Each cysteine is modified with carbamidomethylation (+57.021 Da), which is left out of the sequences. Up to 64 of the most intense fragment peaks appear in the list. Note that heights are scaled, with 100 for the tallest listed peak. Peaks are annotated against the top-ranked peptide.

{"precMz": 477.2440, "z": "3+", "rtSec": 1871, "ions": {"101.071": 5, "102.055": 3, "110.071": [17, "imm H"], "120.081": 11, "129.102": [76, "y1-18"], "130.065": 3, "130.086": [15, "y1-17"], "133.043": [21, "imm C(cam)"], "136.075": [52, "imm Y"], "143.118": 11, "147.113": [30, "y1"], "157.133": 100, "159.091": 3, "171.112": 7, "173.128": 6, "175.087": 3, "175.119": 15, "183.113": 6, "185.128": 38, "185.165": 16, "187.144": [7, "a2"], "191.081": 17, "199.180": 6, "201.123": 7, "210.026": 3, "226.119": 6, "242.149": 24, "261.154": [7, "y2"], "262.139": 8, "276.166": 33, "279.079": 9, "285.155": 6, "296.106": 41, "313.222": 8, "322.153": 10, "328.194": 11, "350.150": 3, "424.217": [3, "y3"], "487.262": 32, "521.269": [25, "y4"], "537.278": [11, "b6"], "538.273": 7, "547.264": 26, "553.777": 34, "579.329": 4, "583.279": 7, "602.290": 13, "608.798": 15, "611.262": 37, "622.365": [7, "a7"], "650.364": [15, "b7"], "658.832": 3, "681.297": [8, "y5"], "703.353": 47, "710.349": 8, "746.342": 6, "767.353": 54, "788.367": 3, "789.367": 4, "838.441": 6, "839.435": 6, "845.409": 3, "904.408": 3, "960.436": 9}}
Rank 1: TIHGAGIVCPYNK (0.90)
PTMs: only the fixed ones | Chemical formula: C63H100N18O18S | Calculated mass: 1428.7184 Da | Precursor mass error: -5.7 ppm | Bonds covered: 7 of 12 | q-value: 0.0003 | Order not shown by the fragments: T1-G6

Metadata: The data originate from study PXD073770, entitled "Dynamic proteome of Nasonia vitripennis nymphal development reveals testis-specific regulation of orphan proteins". The analysed material came from Nasonia vitripennis. Proteins were proteolysed with trypsin. MS instrument: Q Exactive HF.